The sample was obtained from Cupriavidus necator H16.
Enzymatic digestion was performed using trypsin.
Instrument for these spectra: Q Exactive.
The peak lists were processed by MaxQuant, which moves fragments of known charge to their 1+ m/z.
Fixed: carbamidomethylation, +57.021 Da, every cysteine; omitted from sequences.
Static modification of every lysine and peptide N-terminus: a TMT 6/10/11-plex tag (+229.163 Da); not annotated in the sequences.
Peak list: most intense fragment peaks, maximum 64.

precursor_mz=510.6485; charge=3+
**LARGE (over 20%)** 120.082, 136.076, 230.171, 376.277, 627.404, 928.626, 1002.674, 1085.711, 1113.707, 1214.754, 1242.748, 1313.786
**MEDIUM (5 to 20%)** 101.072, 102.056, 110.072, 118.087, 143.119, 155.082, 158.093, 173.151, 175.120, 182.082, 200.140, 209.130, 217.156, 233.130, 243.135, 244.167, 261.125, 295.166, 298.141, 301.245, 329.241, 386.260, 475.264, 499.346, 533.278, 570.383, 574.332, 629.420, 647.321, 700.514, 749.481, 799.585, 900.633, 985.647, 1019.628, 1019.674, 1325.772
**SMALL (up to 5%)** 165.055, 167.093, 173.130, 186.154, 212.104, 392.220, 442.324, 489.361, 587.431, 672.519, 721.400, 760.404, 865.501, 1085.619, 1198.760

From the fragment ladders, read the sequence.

With a charge of 3+, the precursor at m/z 510.6485 amounts to 1528.924 Da as a neutral molecule.

In the b series, reading runs from the N-terminus and begins at a proton (1.007):
b1 587.431: +586.424 = K(+229.16) with the terminal +229.16
b2 700.514: +113.083 = L/I
b3 799.585: +99.071 = V
b4 928.626: +129.041 = E
b5 985.647: +57.021 = G
b6 1113.707: +128.060 = Q
b7 1242.748: +129.041 = E
b8 1313.786: +71.038 = A
Delta (MH+ - H2O - last b): 198.13 = maybe V + V

The steps fix KLVEGQEA(198.13 Da), where a mass stands for residues that they leave open. Mass does not tell L from I, so L stands for either.

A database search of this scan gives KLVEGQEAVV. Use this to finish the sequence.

VV weighs 198.137, for the gap of 198.13.
Calculated mass 1528.923 Da; observed 1528.924 Da.

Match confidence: 0.99
Peak annotations: 101.072 (Q immonium), 102.056 (E immonium), 118.087 (y1), 217.156 (y2), 230.171 (whole tag), 587.431 (b1), 672.519 (a2), 700.514 (b2), 799.585 (b3), 900.633 (a4), 928.626 (b4), 985.647 (b5), 1085.711 (a6), 1113.707 (b6), 1214.754 (a7), 1242.748 (b7), 1313.786 (b8)